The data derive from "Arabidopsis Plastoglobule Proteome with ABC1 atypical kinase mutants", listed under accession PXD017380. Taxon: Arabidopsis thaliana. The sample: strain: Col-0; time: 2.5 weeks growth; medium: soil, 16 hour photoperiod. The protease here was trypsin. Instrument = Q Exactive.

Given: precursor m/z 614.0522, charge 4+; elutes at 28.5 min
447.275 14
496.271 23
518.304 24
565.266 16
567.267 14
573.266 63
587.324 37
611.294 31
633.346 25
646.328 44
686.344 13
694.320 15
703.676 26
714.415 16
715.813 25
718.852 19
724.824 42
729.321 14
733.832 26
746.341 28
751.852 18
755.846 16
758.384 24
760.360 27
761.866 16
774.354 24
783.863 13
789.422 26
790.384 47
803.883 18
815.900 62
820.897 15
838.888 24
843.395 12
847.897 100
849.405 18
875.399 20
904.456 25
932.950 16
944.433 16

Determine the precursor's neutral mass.
2452.180 Da; that is (m/z − 1.00728) times 4.

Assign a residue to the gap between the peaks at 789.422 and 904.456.
The two peaks differ by 115.034; this matches aspartate (D), residue mass 115.027.

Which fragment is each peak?
mz,ion
447.28,y4
518.30,y5
789.42,y8
904.46,y9
587.32,y11(2+)
761.87,y14(2+)
790.38,y15(2+)
847.90,y16(2+)
932.95,y18(2+)
703.68,y20(3+)
646.33,b6
758.38,y15-CH4SO(2+)
815.90,y16-CH4SO(2+)
838.89,y16-H2O(2+)

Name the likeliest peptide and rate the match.
TDKPFGIN(deam)GSM(ox)DLRDGVDASGRK
Certainty: very high

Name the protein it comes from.
Photosystem II 10 kDa polypeptide, chloroplastic (PSBR, P27202), residues 49 to 71; number of other genes with the same peptide: 1.

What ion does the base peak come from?
The signal at m/z 847.897 is annotated y16(2+): the last 16 residues (NGSMDLRDGVDASGRK), charge 2+.